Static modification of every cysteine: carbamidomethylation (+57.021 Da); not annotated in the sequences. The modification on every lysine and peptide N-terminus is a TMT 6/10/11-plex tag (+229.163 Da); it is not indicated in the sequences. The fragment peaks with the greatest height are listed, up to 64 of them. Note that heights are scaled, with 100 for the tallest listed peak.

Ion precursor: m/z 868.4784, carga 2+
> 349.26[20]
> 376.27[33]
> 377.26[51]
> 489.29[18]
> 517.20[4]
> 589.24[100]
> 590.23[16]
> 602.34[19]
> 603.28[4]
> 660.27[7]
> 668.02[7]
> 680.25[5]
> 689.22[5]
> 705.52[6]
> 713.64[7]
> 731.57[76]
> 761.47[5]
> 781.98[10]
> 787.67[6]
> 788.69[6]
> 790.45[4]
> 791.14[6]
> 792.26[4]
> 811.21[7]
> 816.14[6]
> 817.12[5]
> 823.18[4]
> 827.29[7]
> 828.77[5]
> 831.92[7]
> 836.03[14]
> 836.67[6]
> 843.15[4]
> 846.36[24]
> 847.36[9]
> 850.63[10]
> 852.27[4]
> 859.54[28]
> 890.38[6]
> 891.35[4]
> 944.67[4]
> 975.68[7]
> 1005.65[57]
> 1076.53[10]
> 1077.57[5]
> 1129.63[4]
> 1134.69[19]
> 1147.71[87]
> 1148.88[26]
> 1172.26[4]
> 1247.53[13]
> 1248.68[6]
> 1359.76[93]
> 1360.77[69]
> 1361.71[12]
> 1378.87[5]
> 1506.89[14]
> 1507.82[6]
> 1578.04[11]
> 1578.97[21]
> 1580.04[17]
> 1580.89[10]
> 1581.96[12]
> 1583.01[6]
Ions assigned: 376.27 (y1 +K); 489.29 (y2 +L); 602.34 (y3 +L); 731.57 (y4 +E); 846.36 (y5 +D); 975.68 (y6 +E); 1076.53 (y7 +T); 1147.71 (y8 +A); 1359.76 (y10 +PD); 377.26 (b1 +F); 589.24 (b3 +PD); 660.27 (b4 +A); 761.47 (b5 +T); 890.38 (b6 +E); 1005.65 (b7 +D); 1134.69 (b8 +E); 1247.53 (b9 +L); 713.64 (y4-H2O); 1129.63 (y8-H2O); 349.26 (a1); 859.54 (prec-H2O^2+); 590.23 (b3 isotope); 603.28 (y3 isotope); 847.36 (y5 isotope); 891.35 (b6 isotope); 1077.57 (y7 isotope); 1148.88 (y8 isotope); 1248.68 (b9 isotope)
Proposed peptide: FPDATEDELLK [0.99]
Mods: only the fixed ones; Formula: C73[13C]8H128N14[15N]2O25; Monoisotopic mass: 1734.9446 Da; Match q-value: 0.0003; Source protein: Ras GTPase-activating-like protein IQGAP2 (IQGAP2, Q13576); Position in protein: 1088-1098; Observed mass: 1734.942 Da

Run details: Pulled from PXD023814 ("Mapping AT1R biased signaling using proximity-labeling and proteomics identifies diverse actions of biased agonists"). Sample species: Homo sapiens. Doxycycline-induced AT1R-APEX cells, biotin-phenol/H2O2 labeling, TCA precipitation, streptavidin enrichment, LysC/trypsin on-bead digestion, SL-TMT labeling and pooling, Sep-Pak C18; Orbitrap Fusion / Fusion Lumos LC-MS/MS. Sample details: material: cells (streptavidin-enriched proximity-labeled proteins); genotype: doxycycline-inducible AT1R-APEX overexpression; extract: biotin-streptavidin enrichment; method: TMT multiplexed labeling, Orbitrap. The proteins were cleaved with trypsin. Tandem mass spectra were obtained by CID. Expect fragment mass errors of up to 0.5 m/z.